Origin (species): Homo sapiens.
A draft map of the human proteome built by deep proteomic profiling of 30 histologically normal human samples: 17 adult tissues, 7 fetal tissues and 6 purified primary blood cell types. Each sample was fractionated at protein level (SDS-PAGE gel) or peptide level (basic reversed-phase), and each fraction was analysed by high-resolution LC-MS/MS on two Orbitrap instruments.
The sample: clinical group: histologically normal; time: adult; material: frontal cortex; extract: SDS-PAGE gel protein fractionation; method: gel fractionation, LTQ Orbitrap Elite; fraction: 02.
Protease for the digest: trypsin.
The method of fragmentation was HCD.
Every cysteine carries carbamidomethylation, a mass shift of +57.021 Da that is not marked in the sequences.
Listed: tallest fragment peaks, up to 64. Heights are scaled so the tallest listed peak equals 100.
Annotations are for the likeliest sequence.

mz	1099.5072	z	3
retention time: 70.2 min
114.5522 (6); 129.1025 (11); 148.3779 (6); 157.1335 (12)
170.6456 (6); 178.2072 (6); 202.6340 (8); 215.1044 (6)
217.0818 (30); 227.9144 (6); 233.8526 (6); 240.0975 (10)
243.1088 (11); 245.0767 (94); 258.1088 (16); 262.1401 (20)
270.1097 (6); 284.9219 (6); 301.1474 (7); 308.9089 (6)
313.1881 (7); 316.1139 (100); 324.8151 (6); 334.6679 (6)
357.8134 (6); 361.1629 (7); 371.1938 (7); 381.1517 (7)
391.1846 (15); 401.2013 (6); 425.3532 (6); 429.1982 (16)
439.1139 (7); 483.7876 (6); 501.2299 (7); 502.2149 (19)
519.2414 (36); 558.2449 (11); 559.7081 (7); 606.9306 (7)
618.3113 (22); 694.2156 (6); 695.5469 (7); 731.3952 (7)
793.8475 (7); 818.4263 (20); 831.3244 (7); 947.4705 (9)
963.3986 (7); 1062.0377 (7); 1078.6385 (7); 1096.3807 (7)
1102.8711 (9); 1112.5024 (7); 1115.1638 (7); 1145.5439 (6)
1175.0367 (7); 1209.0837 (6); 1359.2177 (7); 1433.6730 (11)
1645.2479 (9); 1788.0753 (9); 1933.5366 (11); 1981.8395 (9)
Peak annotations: 316.1139 b3, 245.0767 b2, 519.2414 y4, 217.0818 a2, 618.3113 y5, 262.1401 y2, 818.4263 y7, 502.2149 y4-17, 258.1088 int(EQ), 429.1982 b4, 391.1846 y3, 1433.6730 y12, 558.2449 b5, 129.1025 y1-18, 240.0975 int(EQ-18), 947.4705 y8, 731.3952 y6, 371.1938 int(LEQ), 381.1517 int(ENH), 301.1474 y5-17(2+), 313.1881 int(IQA), 501.2299 y4-18, 401.2013 y7-17(2+)
Likeliest peptide: DEALEQN(+0.98)IQALEENHQTQEQESLVQEDK
Confidence in the match: doubtful, 20%
Alternatives: DEALEQNIQALEEN(+0.98)HQTQEQESLVQEDK [doubtful, 20%]; DEALEQNIQ(+0.98)ALEENHQTQEQESLVQEDK [doubtful, 15%]; DEALEQNIQALEENHQ(+0.98)TQEQESLVQEDK [doubtful, 10%]